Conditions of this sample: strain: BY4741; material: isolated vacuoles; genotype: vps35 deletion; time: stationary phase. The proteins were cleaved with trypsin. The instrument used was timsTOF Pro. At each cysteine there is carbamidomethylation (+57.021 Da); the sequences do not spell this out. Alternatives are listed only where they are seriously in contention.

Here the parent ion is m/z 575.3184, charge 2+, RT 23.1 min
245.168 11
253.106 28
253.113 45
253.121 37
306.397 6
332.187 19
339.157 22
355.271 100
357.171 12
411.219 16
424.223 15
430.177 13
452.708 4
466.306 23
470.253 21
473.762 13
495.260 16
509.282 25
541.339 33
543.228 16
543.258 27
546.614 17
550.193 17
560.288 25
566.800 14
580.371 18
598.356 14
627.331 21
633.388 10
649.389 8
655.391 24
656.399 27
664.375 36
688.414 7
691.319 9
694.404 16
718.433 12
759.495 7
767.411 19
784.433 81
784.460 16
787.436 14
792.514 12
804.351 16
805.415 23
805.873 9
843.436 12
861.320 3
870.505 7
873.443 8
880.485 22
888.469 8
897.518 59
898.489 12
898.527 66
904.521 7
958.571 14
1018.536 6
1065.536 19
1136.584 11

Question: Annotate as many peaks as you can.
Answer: {"253.121": "y(2)", "355.271": "b(3)", "655.391": "b(5)", "784.433": "b(6)", "897.518": "b(7)", "767.411": "b(6)-NH3", "880.485": "b(7)-NH3", "566.800": "precursor-NH3^2", "543.258": "int. IWNE", "898.527": "b(7)+i"}

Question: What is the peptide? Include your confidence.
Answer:
- KLIWNEIFS [99%]